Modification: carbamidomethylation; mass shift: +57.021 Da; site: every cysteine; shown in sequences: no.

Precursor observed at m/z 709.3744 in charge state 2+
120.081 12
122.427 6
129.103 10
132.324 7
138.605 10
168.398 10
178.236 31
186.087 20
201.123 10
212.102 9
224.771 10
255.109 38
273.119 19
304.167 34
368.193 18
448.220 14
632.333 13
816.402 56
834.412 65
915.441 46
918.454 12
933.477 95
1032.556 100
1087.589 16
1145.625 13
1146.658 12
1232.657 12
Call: GQSLVVW(ox)AISEGR
P(correct): 0.90
Not ruled out: none
Mods: oxidation on W7
Error: -1.3 ppm
From protein: glutamate synthase (NADH) (LOC113502498, A0A7E5WIC2)
Taxon: Trichoplusia ni
Order not shown by the fragments: G1-Q2, A8-I9, S10-R13
Annotation: 186.087 (b2); 201.123 (internal SL); 255.109 (b3-H2O); 273.119 (b3); 368.193 (b4-H2O); 448.220 (y4); 632.333 (y6); 816.402 (y7-H2O); 834.412 (y7); 933.477 (y8); 1032.556 (y9); 1145.625 (y10); 1232.657 (y11)

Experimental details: Species in the dataset: Spodoptera frugiperda and Trichoplusia ni. Conditions of this sample: strain: High Five; material: cells; extract: tryptic peptides, high pH reversed-phase prefractionated; method: MaxQuant Andromeda peak list, HCD FTMS. Proteolytic enzyme: trypsin. Processing: isotope clusters collapsed and converted to charge 1; other peaks left as measured.